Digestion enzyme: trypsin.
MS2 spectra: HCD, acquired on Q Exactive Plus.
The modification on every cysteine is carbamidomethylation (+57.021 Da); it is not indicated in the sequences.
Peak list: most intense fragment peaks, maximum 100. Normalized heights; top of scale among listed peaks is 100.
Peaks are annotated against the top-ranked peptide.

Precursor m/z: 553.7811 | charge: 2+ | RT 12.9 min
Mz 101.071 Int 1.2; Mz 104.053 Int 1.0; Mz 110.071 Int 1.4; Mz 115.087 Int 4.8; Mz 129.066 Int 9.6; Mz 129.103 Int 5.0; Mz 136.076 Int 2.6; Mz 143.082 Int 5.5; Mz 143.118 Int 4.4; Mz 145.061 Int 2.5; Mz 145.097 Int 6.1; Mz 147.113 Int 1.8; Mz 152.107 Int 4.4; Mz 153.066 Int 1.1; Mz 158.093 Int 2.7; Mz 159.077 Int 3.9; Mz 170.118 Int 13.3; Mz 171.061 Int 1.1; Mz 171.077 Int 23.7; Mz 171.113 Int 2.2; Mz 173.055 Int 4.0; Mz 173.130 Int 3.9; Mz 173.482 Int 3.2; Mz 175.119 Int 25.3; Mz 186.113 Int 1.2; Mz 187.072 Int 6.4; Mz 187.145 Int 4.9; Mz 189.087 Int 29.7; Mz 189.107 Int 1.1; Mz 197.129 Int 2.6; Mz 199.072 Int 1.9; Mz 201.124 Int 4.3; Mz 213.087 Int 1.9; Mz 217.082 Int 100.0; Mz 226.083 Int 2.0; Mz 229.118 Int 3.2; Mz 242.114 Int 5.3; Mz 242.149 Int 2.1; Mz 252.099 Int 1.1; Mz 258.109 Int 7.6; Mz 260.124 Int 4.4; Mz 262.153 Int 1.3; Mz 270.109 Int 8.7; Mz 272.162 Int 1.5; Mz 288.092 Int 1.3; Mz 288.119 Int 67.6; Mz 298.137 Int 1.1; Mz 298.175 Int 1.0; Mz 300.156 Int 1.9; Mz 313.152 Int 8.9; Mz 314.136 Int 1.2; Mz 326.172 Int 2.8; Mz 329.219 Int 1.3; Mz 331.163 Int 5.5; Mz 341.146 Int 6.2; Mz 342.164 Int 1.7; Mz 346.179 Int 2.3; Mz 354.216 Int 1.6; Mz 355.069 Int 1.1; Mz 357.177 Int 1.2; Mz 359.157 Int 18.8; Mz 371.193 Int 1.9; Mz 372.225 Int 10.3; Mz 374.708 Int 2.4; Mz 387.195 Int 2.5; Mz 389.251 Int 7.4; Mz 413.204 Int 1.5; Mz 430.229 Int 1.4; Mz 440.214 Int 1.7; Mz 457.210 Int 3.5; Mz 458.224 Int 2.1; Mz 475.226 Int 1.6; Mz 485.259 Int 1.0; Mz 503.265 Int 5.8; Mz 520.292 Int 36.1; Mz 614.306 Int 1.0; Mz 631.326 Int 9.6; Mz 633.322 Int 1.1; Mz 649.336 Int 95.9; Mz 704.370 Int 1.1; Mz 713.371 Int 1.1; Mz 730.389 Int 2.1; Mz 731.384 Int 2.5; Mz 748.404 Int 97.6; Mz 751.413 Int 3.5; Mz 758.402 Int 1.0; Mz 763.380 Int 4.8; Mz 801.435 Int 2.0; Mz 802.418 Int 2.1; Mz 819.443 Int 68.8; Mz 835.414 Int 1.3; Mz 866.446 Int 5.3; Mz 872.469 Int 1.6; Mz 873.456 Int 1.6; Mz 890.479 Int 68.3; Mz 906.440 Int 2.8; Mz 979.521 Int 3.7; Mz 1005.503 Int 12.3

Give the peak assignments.
mz,ion
175.12,y1+
389.25,y2+
520.29,y3+
649.34,y4+
748.40,y5+
374.71,y5++
819.44,y6+
890.48,y7+
1005.50,y8+
217.08,b2+
288.12,b3+
359.16,b4+
458.22,b5+
158.09,y1-NH3+
372.23,y2-NH3+
631.33,y4-H2O+
730.39,y5-H2O+
731.38,y5-NH3+
801.44,y6-H2O+
802.42,y6-NH3+
872.47,y7-H2O+
873.46,y7-NH3+
199.07,b2-H2O+
270.11,b3-H2O+
341.15,b4-H2O+
440.21,b5-H2O+
189.09,a2+
260.12,a3+
331.16,a4+
430.23,a5+
115.09,internal-AA-CO
143.08,internal-AA
143.12,internal-AV-CO
159.08,internal-DA-CO
171.11,internal-AV
187.07,internal-DA
201.12,internal-VE-CO
229.12,internal-VE
242.15,internal-AAV
258.11,internal-DAA
300.16,internal-AVE
346.18,internal-MK[hydroxyisobutyryl]
357.18,internal-DAAV
371.19,internal-AAVE
457.21,internal-EMK[hydroxyisobutyryl]-H2O
475.23,internal-EMK[hydroxyisobutyryl]
104.05,imm(M)

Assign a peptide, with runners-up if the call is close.
TDAAVEMK[hydroxyisobutyryl]R
Assignment confidence: highly likely
Could also be: nothing close

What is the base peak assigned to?
Peak m/z 217.082 -> b2+: the first 2 residues (TD), charge 1+.

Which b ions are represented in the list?
b2, b3, b4 and b5.

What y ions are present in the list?
y1, y2, y3, y4, y5, y6, y7 and y8.

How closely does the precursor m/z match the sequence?
Calculated m/z: 553.7792; error: +3.5 ppm.